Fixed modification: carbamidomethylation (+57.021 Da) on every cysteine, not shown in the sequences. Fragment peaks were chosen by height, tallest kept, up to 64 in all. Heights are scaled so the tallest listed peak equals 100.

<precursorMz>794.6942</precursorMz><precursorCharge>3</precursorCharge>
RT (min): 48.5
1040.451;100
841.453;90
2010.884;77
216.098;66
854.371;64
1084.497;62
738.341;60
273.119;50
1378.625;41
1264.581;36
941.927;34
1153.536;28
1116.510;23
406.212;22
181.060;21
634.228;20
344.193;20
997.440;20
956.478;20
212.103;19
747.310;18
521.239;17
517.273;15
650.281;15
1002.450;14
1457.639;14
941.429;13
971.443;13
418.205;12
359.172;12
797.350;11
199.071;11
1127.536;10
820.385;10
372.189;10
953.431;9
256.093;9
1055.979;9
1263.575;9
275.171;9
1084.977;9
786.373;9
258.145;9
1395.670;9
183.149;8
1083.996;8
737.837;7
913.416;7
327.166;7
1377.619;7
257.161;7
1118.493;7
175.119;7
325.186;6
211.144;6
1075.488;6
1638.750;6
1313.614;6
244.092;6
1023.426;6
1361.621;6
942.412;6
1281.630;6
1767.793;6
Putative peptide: SQGVEGGEGGENKIWGFEDMQK
ID confidence: confident, 99%
Monoisotopic mass: 2381.0594 Da | Precursor error: +0.6 ppm | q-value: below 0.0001 | Protein match: Rhodanese domain-containing protein (SMACR_01709, A0A8S9A5G5) | Measured neutral mass: 2381.061 Da | Cleavage: one end was not made by the enzyme
Annotation:
* 199.07 = b2-NH3
* 216.10 = b2
* 244.09 = int(EN)
* 256.09 = b3-NH3
* 257.16 = y2-H2O
* 258.15 = y2-NH3
* 273.12 = b3
* 275.17 = y2
* 344.19 = a4
* 372.19 = b4
* 406.21 = y3
* 521.24 = y4
* 650.28 = y5
* 797.35 = y6
* 854.37 = y7
* 941.43 = y17++
* 997.44 = y18-NH3++
* 1023.43 = y8-NH3
* 1040.45 = y8
* 1075.49 = y20-NH3++
* 1084.00 = y20++
* 1118.49 = b21++
* 1153.54 = y9
* 1281.63 = y10
* 1395.67 = y11
* 1638.75 = y14
* 1767.79 = y15
* 2010.88 = y18

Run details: Organism(s): Sordaria macrospora. Conditions of this sample: strain: R19027 (wild type); genotype: wild type; genome: PRJNA391581; material: mycelium; time: 7 days; medium: BMM liquid medium; method: trypsin digestion, pH 8. The proteins underwent trypsin digestion.